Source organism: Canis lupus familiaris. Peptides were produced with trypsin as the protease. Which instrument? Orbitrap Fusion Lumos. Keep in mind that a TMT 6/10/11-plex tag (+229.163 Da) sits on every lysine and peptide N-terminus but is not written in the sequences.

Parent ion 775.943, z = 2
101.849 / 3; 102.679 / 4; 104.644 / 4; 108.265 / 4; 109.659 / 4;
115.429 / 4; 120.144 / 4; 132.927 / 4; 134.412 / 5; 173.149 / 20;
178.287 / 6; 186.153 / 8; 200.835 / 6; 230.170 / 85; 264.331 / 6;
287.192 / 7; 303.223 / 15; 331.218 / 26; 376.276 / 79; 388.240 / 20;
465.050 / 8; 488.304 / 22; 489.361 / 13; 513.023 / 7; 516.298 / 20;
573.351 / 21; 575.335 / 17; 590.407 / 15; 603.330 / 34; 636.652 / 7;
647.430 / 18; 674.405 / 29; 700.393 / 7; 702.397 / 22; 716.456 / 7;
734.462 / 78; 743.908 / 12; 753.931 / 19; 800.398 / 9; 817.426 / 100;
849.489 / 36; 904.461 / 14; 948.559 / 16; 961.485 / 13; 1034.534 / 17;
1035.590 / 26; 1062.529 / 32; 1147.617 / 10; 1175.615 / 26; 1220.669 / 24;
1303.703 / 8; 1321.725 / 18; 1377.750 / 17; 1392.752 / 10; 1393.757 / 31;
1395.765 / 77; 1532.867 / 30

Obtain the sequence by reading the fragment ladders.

The precursor, m/z 775.943 with charge state 2+, has neutral mass 1549.871 Da.

From a start of water plus a proton (19.018), the y ions read from the C-terminal end:
y1 376.276: +357.258 = K(+229.16)
y2 489.361: +113.085 = L/I
y3 590.407: +101.046 = T
y4 647.430: +57.023 = G
y5 734.462: +87.032 = S
y6 849.489: +115.027 = D
y7 948.559: +99.070 = V
y8 1035.590: +87.031 = S
y10 1220.669: +185.079 = a mass that would fit A + N, or G + Q
Between the last y ion and the whole peptide (MH+): 330.21 = T with the terminal +229.16

The b-ion series, read from the N-terminus, with a start of 1.007 (one proton):
b1 331.218: +330.211 = T with the terminal +229.16
b2 388.240: +57.022 = G
b3 516.298: +128.058 = Q
b4 603.330: +87.032 = S
b5 702.397: +99.067 = V
b6 817.426: +115.029 = D
b7 904.461: +87.035 = S
b8 961.485: +57.024 = G
b9 1062.529: +101.044 = T
b10 1175.615: +113.086 = L/I
Remaining mass between the last b ion and MH+ - H2O: 357.25 = K(+229.16)

Sequence matched: TGQSVDSGTIK (theoretical mass 1549.872 Da). Caveat: nothing in these steps tells L from I.

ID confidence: confident
Assigned peaks:
376.28	y1 +K
489.36	y2 +I
590.41	y3 +T
647.43	y4 +G
734.46	y5 +S
849.49	y6 +D
948.56	y7 +V
1035.59	y8 +S
1220.67	y10 +GQ
331.22	b1 +T
388.24	b2 +G
516.30	b3 +Q
603.33	b4 +S
702.40	b5 +V
817.43	b6 +D
904.46	b7 +S
961.49	b8 +G
1062.53	b9 +T
1175.62	b10 +I
716.46	y5-18
800.40	b6-17
303.22	a1
488.30	a3
575.34	a4
674.41	a5
1034.53	a9
1147.62	a10
230.17	cleaved tag